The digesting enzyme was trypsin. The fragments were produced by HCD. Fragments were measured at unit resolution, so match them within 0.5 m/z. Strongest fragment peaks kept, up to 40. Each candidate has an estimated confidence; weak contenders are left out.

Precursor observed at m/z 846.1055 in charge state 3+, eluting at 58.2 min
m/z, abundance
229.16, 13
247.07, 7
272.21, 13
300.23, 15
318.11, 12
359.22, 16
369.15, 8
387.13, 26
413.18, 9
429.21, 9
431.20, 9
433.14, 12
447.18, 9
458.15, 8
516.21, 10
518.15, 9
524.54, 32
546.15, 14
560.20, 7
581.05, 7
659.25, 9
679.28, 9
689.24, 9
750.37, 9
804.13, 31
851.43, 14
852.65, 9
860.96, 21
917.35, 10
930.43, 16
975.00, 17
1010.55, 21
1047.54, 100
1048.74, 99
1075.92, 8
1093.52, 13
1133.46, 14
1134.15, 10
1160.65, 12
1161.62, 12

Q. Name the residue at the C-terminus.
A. R, that is, arginine.

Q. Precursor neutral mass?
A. 2535.295 Da; that is (m/z − 1.00728) times 3.

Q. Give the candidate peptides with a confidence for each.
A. SAIDMADLITESEIPVTAYVNKR
Certainty: firm

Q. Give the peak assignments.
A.
mz,ion
272.21,b(3)
369.15,b(4)-H2O
387.13,b(4)
516.21,y(4)
518.15,b(5)
524.54,y(9)(2+)
679.28,y(5)
689.24,b(13)(2+) or y(12)(2+)
750.37,y(6)
804.13,y(14)(2+)
851.43,y(7)
860.96,y(15)(2+)
917.35,y(16)(2+)
930.43,b(9)
975.00,y(17)(2+)
1047.54,y(9)
1075.92,y(19)(2+)
1133.46,y(20)(2+)
1160.65,y(10)

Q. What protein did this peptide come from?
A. Membrane protein NfeD1b (nfeD1, P54465), residues 78 to 100.

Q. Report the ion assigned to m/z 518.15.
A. m/z 518.15 = b(5); the first 5 residues (SAIDM), charge 1+.

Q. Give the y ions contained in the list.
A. y4, y5, y6, y7, y9, y10, y14, y15, y16, y17, y19 and y20.

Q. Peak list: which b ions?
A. b3, b4, b5 and b9.